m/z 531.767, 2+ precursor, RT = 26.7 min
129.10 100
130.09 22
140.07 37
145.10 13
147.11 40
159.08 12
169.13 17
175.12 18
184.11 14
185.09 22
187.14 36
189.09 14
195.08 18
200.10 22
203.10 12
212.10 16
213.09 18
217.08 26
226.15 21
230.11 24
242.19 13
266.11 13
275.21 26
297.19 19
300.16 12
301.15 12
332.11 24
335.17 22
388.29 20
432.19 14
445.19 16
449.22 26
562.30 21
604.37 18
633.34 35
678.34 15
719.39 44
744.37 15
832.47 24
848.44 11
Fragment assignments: 129.10 -> y1-H2O, 130.09 -> y1-NH3, 147.11 -> y1, 203.10 -> a2, 213.09 -> b2-H2O, 301.15 -> internal TAQ, 335.17 -> y3, 432.19 -> y4-NH3, 449.22 -> y4, 562.30 -> y5, 633.34 -> y6, 744.37 -> y7-NH3
Sequence: ETAQAINGMK (prob. 99%)
Molecular formula: C43H75N13O16S; Theoretical neutral mass: 1061.5175 Da; Intensity explained: 37%; Observed mass: 1061.519 Da; Residues the ladder does not order: E1-Q4, G8-M9
Apparently also in the isolation window: AGTLDTDIKK (2+), giving 230.11 -> b3, 275.21 -> y2, 388.29 -> y3, 604.37 -> y5, 719.39 -> y6

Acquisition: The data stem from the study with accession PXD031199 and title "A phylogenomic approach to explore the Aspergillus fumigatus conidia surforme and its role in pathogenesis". Protein cleavage by trypsin. Instrument | Q Exactive HF.